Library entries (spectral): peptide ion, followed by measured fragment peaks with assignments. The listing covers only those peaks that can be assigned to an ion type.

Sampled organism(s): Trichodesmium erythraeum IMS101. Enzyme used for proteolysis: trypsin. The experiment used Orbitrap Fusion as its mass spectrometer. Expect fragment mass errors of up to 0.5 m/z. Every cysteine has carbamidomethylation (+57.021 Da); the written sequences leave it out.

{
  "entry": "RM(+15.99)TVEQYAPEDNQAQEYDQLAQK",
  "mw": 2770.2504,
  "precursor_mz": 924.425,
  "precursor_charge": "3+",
  "mz": [136.1, 258.1, 275.2, 346.1, 459.3, 504.3, 587.3, 633.3, 761.3, 762.2, 825.5, 889.9, 896.4, 907.3, 967.5, 976.5, 994.5, 995.4, 996.4, 1105.5, 1193.5],
  "intensity": [19, 16, 15, 13, 14, 13, 18, 14, 70, 35, 41, 27, 16, 14, 29, 14, 25, 100, 46, 15, 13],
  "annotation": ["immonium Y", "y2-NH3+", "y2+", "y3+", "y4+", "b4+", "y5+", "b5+", "b6+", "b6+ isotope", "b14++", "b15++", "a7+", "b7-NH3+", "a8+", "y8-H2O+", "y8+", "b8+", "b8+ isotope", "y9-NH3+", "y10+"]
}
Estimated probability: 99%

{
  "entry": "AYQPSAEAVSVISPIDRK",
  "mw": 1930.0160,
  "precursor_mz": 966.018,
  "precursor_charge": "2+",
  "mz": [136.0, 363.1, 618.3, 628.3, 715.4, 828.4, 1014.6, 1113.6, 1184.6, 1185.4],
  "intensity": [57, 63, 52, 100, 61, 69, 57, 74, 70, 57],
  "annotation": ["immonium Y", "b3+", "b6+", "y5+", "y6+", "y7+", "y9+", "y10+", "y11+", "y11+ isotope"]
}
Estimated probability: 99%

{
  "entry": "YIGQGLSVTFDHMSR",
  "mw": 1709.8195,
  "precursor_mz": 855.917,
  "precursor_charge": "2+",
  "mz": [175.1, 249.1, 277.1, 530.2, 702.3, 792.4, 992.4, 1079.5, 1080.4, 1249.5, 1250.6],
  "intensity": [42, 50, 24, 100, 33, 53, 34, 89, 77, 33, 30],
  "annotation": ["y1+", "a2+", "b2+", "y4+", "b7-NH3+", "y6+", "y8+", "y9+", "y9+ isotope", "y11+", "y11+ isotope"]
}
Estimated probability: 99%